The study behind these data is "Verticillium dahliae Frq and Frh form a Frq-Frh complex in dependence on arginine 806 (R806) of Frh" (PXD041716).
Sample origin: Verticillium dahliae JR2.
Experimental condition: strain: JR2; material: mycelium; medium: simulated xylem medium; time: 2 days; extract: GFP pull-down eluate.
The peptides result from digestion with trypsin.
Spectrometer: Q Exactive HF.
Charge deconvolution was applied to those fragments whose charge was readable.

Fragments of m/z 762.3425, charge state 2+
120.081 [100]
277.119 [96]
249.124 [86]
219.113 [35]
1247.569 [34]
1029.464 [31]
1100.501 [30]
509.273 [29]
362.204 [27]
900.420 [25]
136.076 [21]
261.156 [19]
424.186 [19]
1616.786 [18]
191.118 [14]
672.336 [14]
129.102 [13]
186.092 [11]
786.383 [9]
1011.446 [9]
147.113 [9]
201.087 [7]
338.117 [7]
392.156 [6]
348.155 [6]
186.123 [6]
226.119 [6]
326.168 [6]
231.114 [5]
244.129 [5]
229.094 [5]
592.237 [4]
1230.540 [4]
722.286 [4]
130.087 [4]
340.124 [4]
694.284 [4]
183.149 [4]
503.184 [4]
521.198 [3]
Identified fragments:
147.113	y1 +K
261.156	y2 +N
362.204	y3 +T
509.273	y4 +F
672.336	y5 +Y
786.383	y6 +N
900.420	y7 +N
1029.464	y8 +E
1100.501	y9 +A
1247.569	y10 +F
277.119	b2 +FE
424.186	b3 +F
129.102	y1-H2O
130.087	y1-NH3
244.129	y2-NH3
1011.446	y8-H2O
1230.540	y10-NH3
249.124	a2
191.118	FA-CO internal
201.087	AE internal
219.113	FA internal
229.094	NN internal
348.155	EFA internal
392.156	NNY internal
521.198	ENNY internal
120.081	immonium F
136.076	immonium Y
ID: FEFAENNYFTNK (prob. 99%)
PTMs: none
Formula: C71H94N16O22
Theoretical neutral mass: 1522.6729 Da
Precursor error: -1.6 ppm
Explained intensity: 89%
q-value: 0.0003
Stretches of unproven order: F1-E2